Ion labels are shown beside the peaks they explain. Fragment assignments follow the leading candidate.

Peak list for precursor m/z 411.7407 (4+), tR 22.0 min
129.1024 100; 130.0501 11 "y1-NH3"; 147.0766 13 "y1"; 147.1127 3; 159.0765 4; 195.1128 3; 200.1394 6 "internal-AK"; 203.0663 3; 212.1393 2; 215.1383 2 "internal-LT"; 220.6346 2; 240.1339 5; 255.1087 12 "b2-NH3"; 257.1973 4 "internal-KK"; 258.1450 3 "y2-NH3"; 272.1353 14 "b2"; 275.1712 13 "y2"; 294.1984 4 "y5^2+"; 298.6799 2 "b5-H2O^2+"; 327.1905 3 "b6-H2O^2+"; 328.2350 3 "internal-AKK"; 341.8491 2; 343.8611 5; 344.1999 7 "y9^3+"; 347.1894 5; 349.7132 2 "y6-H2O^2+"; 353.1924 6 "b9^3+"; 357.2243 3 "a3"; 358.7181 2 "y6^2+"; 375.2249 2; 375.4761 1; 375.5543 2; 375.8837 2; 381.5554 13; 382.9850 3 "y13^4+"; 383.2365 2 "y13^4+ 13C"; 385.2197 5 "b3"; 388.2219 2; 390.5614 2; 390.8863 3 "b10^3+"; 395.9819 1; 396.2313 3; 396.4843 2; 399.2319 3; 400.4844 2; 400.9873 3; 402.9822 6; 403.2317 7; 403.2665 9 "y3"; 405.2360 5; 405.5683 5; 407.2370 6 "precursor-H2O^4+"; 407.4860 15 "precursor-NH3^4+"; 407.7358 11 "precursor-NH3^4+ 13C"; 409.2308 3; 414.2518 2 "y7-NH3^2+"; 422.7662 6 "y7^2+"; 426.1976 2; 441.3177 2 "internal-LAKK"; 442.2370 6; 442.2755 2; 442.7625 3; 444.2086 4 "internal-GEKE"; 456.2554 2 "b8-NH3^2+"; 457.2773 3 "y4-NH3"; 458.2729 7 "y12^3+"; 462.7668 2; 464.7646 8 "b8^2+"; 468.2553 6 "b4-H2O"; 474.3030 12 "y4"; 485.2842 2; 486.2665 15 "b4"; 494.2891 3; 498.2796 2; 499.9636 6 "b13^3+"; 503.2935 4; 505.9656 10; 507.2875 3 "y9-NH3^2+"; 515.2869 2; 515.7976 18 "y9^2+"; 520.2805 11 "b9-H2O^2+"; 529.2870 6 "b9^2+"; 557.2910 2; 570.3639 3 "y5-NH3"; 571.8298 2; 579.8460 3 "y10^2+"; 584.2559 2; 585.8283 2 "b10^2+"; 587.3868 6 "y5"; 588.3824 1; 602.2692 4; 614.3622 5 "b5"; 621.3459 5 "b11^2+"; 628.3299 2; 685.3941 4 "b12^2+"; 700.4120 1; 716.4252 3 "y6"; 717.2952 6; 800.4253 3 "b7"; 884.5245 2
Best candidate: DRLTKGEKELAKKQ
Certainty: 99%
Elemental formula: C70H126N22O23
Theoretical neutral mass: 1642.9366 Da
Share of listed intensity explained: 54%
From protein: Liprin-alpha-1 isoform X1 (LOC113500255, A0A7E5W8E7)
Protein positions: 278-291
Protein's organism: Trichoplusia ni
Measured neutral mass: 1642.934 Da
Residues the ladder does not order: G6-E7

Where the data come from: Source species: Trichoplusia ni. Recorded for this sample: strain: High Five cells; material: purified recombinant human UBR4/KCMF1/CALM1 complex with copurified insect proteins; extract: HisTrap affinity and size-exclusion purification. Digestion protease: Asp-N. Tandem mass spectra were obtained on Orbitrap Exploris 480 by means of HCD fragmentation.